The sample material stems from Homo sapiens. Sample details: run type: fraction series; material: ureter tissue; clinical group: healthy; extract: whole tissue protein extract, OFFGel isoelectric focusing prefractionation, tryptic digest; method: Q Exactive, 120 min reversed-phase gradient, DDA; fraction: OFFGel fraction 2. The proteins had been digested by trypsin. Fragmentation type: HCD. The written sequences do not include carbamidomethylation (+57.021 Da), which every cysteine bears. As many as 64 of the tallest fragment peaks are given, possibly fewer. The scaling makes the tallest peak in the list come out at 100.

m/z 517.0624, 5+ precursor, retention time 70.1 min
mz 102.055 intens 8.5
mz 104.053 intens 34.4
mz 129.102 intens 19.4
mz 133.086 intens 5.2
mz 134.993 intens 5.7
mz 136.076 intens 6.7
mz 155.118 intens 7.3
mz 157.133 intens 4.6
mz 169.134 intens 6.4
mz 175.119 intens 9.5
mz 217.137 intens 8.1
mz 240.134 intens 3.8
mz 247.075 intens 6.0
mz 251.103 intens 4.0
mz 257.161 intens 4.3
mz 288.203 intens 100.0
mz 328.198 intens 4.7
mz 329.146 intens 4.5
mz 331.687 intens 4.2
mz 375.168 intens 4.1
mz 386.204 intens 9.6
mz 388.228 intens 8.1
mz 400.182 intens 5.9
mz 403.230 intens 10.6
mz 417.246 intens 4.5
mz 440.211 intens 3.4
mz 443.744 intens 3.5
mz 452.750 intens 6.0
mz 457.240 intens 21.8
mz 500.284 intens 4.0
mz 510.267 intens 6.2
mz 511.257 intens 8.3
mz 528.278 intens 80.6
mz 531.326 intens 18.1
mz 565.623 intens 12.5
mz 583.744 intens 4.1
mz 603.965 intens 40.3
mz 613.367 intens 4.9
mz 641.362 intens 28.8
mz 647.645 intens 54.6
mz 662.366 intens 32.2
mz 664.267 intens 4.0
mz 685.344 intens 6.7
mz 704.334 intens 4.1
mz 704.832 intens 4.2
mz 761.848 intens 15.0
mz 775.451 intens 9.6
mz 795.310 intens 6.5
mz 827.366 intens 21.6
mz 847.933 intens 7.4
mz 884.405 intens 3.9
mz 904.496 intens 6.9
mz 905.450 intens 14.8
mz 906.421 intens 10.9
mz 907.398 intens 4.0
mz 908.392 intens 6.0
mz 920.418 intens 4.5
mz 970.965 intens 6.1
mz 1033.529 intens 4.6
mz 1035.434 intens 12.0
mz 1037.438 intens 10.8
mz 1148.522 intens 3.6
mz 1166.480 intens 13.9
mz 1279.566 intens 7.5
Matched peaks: y1 (175.119), y2 (288.203), y3 (403.230), y4 (531.326), y5 (662.366), y5++ (331.687), y6 (775.451), y6++ (388.228), y7 (904.496), y7++ (452.750), y8 (1033.529), y13++ (847.933), y13+++ (565.623), y14++ (905.450), y14+++ (603.965), y15++ (970.965), y15+++ (647.645), y16+++ (685.344), b2 (257.161), b3 (386.204), b4 (457.240), b5 (528.278), b6 (641.362), y7-H2O++ (443.744), b2-NH3 (240.134), b4-NH3 (440.211), b5-H2O (510.267), b5-NH3 (511.257), a5 (500.284), a6 (613.367), MD internal (247.075), QEA internal (329.146), MKD internal (375.168), QEAA internal (400.182), immonium E (102.055), immonium M (104.053), immonium Y (136.076)
Top candidate: KQEAAIMDYNRDIEEIMKDIR 99%
Modifications: none
Chemical formula: C109H181N31O37S2
Monoisotopic mass: 2580.2676 Da
Intensity explained: 74%
Bonds covered: 15 of 20
Organism: Homo sapiens
Precursor neutral mass: 2580.276 Da